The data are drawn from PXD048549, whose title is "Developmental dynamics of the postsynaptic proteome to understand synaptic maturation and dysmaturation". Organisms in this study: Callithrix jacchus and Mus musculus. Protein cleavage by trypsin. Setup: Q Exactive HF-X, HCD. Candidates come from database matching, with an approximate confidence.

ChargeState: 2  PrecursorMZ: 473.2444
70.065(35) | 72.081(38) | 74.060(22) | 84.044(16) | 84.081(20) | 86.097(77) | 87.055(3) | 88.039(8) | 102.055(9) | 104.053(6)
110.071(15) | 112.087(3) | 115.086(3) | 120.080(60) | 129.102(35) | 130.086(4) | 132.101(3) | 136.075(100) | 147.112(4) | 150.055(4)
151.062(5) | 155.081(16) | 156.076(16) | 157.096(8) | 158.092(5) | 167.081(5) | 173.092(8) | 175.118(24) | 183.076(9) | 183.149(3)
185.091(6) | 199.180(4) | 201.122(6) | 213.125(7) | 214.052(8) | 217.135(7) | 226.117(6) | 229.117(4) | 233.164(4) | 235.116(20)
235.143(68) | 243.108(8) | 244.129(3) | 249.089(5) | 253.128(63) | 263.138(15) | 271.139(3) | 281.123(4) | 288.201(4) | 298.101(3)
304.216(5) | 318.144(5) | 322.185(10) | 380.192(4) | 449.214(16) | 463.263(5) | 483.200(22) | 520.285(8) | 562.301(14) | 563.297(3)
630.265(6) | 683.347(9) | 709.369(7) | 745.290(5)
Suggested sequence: YVYGPLPH
Assignment confidence: 0.95
Mods: none; Chemical formula: C47H64N10O11; Mass error: -1.4 ppm; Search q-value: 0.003; Neutral mass: 944.474 Da; Termini: one end was not made by the enzyme; Residues the ladder does not order: Y1-V2, P5-L6
Fragment assignments: 156.076 -> y1, 253.128 -> y2, 463.263 -> y4, 520.285 -> y5, 683.347 -> y6, 263.138 -> b2, 235.116 -> y2-H2O, 235.143 -> a2, 155.081 -> GP internal, 318.144 -> YGP internal, 70.065 -> immonium P, 72.081 -> immonium V, 86.097 -> immonium L/I, 110.071 -> immonium H, 136.075 -> immonium Y